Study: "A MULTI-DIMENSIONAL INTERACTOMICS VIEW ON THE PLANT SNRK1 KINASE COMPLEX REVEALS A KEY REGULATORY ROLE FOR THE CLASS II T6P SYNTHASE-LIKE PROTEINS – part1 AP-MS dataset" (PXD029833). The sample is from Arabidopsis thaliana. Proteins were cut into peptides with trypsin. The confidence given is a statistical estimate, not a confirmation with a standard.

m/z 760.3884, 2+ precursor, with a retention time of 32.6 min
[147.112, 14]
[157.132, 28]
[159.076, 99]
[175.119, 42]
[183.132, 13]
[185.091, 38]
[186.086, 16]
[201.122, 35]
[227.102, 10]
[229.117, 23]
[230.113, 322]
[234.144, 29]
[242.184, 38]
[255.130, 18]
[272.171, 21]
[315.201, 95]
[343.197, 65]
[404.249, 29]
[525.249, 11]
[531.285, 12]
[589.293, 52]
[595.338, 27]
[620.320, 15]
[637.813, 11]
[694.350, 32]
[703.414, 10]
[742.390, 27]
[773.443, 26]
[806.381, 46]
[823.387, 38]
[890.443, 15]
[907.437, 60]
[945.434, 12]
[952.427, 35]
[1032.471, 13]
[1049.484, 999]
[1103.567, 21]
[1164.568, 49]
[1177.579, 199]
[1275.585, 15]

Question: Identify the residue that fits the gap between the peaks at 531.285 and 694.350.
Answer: Spacing 163.065 -> tyrosine (Y), residue mass 163.063.

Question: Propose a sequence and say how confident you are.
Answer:
1) SAAIKPEEYTASPR	confident, 99%

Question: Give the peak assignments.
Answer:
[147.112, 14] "unknown"
[157.132, 28] "unknown"
[159.076, 99] "b2"
[175.119, 42] "y1"
[183.132, 13] "unknown"
[185.091, 38] "internal SP"
[186.086, 16] "unknown"
[201.122, 35] "unknown"
[227.102, 10] "internal PE"
[229.117, 23] "unknown"
[230.113, 322] "b3"
[234.144, 29] "unknown"
[242.184, 38] "internal IK"
[255.130, 18] "unknown"
[272.171, 21] "y2"
[315.201, 95] "a4"
[343.197, 65] "b4"
[404.249, 29] "unknown"
[525.249, 11] "y9^2+"
[531.285, 12] "y5"
[589.293, 52] "y10^2+"
[595.338, 27] "unknown"
[620.320, 15] "unknown"
[637.813, 11] "unknown"
[694.350, 32] "y6"
[703.414, 10] "unknown"
[742.390, 27] "unknown"
[773.443, 26] "unknown"
[806.381, 46] "unknown"
[823.387, 38] "y7"
[890.443, 15] "unknown"
[907.437, 60] "unknown"
[945.434, 12] "unknown"
[952.427, 35] "y8"
[1032.471, 13] "unknown"
[1049.484, 999] "y9"
[1103.567, 21] "unknown"
[1164.568, 49] "unknown"
[1177.579, 199] "y10"
[1275.585, 15] "unknown"

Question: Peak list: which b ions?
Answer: b2, b3 and b4.

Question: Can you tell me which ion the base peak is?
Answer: The annotation at m/z 1049.484 is y9, which stands for the last 9 residues (PEEYTASPR), charge 1+.